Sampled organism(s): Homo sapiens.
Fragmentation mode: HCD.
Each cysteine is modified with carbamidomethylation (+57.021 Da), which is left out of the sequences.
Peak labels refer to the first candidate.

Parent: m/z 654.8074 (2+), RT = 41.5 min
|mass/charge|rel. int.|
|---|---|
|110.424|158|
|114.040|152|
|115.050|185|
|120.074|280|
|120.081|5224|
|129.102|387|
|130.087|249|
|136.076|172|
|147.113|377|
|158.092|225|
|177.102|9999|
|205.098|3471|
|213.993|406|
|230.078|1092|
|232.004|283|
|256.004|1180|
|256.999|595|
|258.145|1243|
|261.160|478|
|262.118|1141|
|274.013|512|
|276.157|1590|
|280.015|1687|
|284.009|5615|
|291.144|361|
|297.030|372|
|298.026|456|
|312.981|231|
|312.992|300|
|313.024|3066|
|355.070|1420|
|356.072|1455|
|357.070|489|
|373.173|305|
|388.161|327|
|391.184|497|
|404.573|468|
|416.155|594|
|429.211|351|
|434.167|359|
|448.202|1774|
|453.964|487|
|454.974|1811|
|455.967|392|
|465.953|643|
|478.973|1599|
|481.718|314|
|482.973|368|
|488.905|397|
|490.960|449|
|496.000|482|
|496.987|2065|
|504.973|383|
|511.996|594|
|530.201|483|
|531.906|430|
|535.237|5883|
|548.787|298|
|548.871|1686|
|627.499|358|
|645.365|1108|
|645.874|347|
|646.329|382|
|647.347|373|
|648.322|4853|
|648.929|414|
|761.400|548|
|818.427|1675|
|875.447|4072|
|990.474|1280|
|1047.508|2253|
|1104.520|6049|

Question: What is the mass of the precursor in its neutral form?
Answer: (m/z − 1.00728) × 2 = 1307.600 Da.

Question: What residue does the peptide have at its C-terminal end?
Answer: That is lysine (K).

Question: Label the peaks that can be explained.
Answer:
147.113 y1 +K
276.157 y2 +E
391.184 y3 +N[Deamidated]
448.202 y4 +G
535.237 y5 +S
648.322 y6 +L
761.400 y7 +L
818.427 y8 +G
875.447 y9 +G
990.474 y10 +D
1104.520 y12 +GG
205.098 b2 +FG
262.118 b3 +G
434.167 b5 +GD
129.102 y1-H2O
130.087 y1-NH3
258.145 y2-H2O
373.173 y3-H2O
416.155 b5-H2O
530.201 b7-H2O
177.102 a2
115.050 int. GG
230.078 int. GGD
120.081 F immonium

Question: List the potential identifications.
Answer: FGGGDGGLLSGN[Deamidated]EK
Assignment confidence: almost certain, 99%

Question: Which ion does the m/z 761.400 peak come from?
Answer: The ion y7 accounts for m/z 761.400: the last 7 residues (LLSGNEK), charge 1+.

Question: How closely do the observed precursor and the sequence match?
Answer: Referenced to the computed m/z of 654.8070, the error is +0.7 ppm.

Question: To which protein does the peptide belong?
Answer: Keratin, type I cytoskeletal 15 (KRT15, P19012), residues 93 to 106.